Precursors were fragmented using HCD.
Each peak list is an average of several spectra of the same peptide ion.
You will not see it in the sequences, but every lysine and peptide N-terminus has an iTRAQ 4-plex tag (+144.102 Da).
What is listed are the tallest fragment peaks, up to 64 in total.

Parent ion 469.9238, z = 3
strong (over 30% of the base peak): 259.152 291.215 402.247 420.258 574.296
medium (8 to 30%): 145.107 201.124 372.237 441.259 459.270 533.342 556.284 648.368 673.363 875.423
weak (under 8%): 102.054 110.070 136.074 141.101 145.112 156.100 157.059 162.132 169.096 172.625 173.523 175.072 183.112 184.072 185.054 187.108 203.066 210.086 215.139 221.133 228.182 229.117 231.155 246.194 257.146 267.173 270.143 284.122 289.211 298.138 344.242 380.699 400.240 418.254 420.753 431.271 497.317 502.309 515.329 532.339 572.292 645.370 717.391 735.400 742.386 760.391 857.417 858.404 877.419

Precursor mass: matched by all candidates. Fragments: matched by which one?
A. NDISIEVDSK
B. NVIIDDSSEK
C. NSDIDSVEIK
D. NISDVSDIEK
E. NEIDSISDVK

D, NISDVSDIEK.

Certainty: 99%
Fragment ions: 291.22 [y1 +K] | 420.26 [y2 +E] | 533.34 [y3 +I] | 267.17 [y3²⁺] | 648.37 [y4 +D] | 735.40 [y5 +S] | 259.15 [b1 +N] | 372.24 [b2 +I] | 459.27 [b3 +S] | 574.30 [b4 +D] | 673.36 [b5 +V] | 760.39 [b6 +S] | 875.42 [b7 +D] | 402.25 [y2-H2O] | 515.33 [y3-H2O] | 717.39 [y5-H2O] | 441.26 [b3-H2O] | 556.28 [b4-H2O] | 742.39 [b6-H2O] | 857.42 [b7-H2O] | 858.40 [b7-NH3] | 231.16 [a1] | 344.24 [a2] | 431.27 [a3] | 645.37 [a5] | 169.10 [internal-VS-H2O] | 175.07 [internal-SD-CO] | 183.11 [internal-IS-H2O] | 185.05 [internal-SD-H2O] | 187.11 [internal-VS] | 201.12 [internal-IS] | 203.07 [internal-SD] | 229.12 [internal-DI] | 102.05 [immonium E] | 145.11 [intact tag]